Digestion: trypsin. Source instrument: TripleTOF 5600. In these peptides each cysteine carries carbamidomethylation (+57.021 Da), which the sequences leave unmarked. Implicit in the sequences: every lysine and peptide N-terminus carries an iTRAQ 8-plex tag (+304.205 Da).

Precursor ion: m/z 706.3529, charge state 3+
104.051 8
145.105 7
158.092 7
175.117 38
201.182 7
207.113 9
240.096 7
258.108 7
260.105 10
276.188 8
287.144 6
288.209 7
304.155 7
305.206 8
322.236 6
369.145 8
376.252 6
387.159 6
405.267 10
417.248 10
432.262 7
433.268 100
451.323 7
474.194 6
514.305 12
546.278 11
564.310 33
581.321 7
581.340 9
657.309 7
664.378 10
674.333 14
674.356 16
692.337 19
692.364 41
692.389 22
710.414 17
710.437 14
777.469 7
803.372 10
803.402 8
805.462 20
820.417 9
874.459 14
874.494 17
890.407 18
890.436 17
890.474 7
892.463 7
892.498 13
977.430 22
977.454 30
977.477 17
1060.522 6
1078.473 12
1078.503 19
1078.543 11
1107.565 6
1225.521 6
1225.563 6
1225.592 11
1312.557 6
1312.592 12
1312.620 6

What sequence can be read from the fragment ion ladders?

The neutral mass is 2116.037 Da for the 3+ precursor at m/z 706.3529.

The y-ion series, read from the C-terminus, with a start of 19.018 (water plus a proton):
y1 175.117: +156.099 = R
y3 417.248: +242.131 = perhaps E + L/I (order unknown)
y4 546.278: +129.030 = E
y5 674.356: +128.078 = Q
y6 803.402: +129.046 = E
y8 977.454: +174.052 = maybe S + S
y9 1078.503: +101.049 = T
y10 1225.563: +147.060 = F
y11 1312.592: +87.029 = S
What remains between the final y ion and the whole peptide (MH+)? 804.45 = a gap, left open

b series, N-terminal residue first, counted from a proton (1.007):
b1 433.268: +432.261 = Q with the terminal +304.21
b2 564.310: +131.042 = M
b3 692.364: +128.054 = Q
b4 805.462: +113.098 = L/I
b5 892.498: +87.036 = S

Together the steps give QMQLSFT<gap 174.052>EQE<gap 242.131>R, with each open stretch written as its mass. Mass does not tell L from I, so L stands for either.

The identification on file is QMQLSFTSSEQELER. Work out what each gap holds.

174.052 Da is SS, whose residues add up to 174.064.
242.131 Da is LE, whose residues add up to 242.127.
Whole peptide: calculated 2116.041 Da, measured 2116.037.

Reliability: 0.99
What each peak is:
- 104.051: Imm-M
- 158.092: y1-NH3
- 175.117: y1
- 240.096: int EQ-H2O
- 258.108: int EQ
- 260.105: int MQ
- 417.248: y3
- 433.268: b1
- 546.278: y4
- 564.310: b2
- 657.309: y5-NH3
- 664.378: a3
- 674.356: y5
- 692.364: b3
- 803.402: y6
- 805.462: b4
- 874.459: b5-H2O
- 890.407: y7
- 892.498: b5
- 977.454: y8
- 1078.503: y9
- 1225.563: y10
- 1312.592: y11